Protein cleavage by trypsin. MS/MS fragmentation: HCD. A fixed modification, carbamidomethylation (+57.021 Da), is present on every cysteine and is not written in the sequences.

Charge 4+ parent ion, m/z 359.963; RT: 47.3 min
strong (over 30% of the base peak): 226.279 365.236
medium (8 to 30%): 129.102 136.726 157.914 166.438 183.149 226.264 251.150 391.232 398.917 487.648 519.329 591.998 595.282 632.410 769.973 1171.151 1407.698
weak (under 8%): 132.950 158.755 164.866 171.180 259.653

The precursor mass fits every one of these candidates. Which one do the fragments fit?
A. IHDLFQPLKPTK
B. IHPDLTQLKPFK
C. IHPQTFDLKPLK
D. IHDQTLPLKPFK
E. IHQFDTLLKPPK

Best fit: D
Matching the b and y ions to the spectrum gives 1 for A, 4 for B, 1 for C, 6 for D and 1 for E.

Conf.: firm
Assignments: 365.236 [y_6^2] | 391.232 [y_3] | 129.102 [y_1-H2O] | 595.282 [b_5] | 519.329 [y_4] | 632.410 [y_5] | 251.150 [b_2]